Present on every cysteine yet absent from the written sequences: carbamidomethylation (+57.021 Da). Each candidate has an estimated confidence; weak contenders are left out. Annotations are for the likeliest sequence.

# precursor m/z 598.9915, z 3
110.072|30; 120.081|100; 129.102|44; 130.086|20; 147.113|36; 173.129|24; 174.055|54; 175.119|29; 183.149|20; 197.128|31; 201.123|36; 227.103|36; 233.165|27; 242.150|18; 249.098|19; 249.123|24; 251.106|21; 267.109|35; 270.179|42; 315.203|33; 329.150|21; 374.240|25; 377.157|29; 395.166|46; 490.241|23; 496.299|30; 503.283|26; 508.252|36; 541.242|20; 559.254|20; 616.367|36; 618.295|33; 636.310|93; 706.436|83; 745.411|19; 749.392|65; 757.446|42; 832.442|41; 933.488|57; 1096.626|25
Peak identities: 147.11 is y1 +K | 374.24 is y3 +NL | 503.28 is y4 +E | 616.37 is y5 +L | 745.41 is y6 +E | 832.44 is y7 +S | 933.49 is y8 +T | 267.11 is b2 +EH | 395.17 is b3 +Q | 508.25 is b4 +I | 636.31 is b5 +Q | 749.39 is b6 +I | 129.10 is y1-H2O | 130.09 is y1-NH3 | 249.10 is b2-H2O | 377.16 is b3-H2O | 490.24 is b4-H2O | 618.30 is b5-H2O | 242.15 is int QI | 110.07 is H immonium
ID: EHQIQILTSELENLK
ID confidence: firm, 99%
Mods: none
Molecular formula: C78H131N21O27
Calculated monoisotopic mass: 1793.9523 Da
Explained intensity: 50%
Cleavages seen: 12 of 14
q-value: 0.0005

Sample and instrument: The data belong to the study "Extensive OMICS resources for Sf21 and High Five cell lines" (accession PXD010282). Organisms in this study: Spodoptera frugiperda and Trichoplusia ni. Experimental condition: strain: Sf21; material: cells; extract: tryptic peptides, high pH reversed-phase prefractionated; method: MaxQuant Andromeda peak list, HCD FTMS. For digestion, trypsin was used. Processing: isotope clusters collapsed and converted to charge 1; other peaks left as measured.